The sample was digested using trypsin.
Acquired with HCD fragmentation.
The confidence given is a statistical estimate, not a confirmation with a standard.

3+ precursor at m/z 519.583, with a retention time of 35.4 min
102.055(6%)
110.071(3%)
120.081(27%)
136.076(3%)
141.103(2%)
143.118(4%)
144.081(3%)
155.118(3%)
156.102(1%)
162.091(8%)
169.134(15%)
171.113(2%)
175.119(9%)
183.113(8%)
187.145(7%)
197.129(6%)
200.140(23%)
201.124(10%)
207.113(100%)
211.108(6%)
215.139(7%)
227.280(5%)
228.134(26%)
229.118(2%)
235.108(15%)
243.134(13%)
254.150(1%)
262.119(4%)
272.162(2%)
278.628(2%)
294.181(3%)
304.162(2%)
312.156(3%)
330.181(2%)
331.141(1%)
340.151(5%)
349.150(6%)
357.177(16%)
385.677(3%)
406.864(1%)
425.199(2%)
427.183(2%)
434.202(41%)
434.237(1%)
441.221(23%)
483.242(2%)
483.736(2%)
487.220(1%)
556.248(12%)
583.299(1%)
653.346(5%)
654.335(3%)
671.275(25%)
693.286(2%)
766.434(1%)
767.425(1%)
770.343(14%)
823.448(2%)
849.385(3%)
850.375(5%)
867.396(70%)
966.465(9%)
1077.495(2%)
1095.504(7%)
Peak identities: 175.119 (y1), 304.162 (y2), 441.221 (y3), 556.248 (y4), 278.628 (y4²⁺), 671.275 (y5), 770.343 (y6), 385.677 (y6²⁺), 867.396 (y7), 434.202 (y7²⁺), 966.465 (y8), 483.736 (y8²⁺), 1095.504 (y9), 235.108 (b2), 349.150 (b3), 849.385 (y7-H2O), 850.375 (y7-NH3), 425.199 (y7-H2O²⁺), 1077.495 (y9-H2O), 331.141 (b3-H2O), 207.113 (a2), 169.134 (internal-VP-CO), 197.129 (internal-VP), 200.140 (internal-NL-CO), 201.124 (internal-EV-CO), 211.108 (internal-EV-H2O), 215.139 (internal-LE-CO), 228.134 (internal-NL), 229.118 (internal-EV), 243.134 (internal-LE), 262.119 (internal-FN), 312.156 (internal-PVD), 357.177 (internal-NLE), 427.183 (internal-PVDD), 693.286 (internal-PVDDHE), 102.055 (Imm-E), 110.071 (Imm-H), 120.081 (Imm-F)
Shortlist:
  SFNLEVPVDDHER - 99%
Formula: C67H101N19O24
Intensity explained: 87%
Bond coverage: 11 of 12
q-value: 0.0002
Precursor neutral mass: 1555.727 Da
Peptide ends: one end was not made by the enzyme
Stretches of unproven order: S1-F2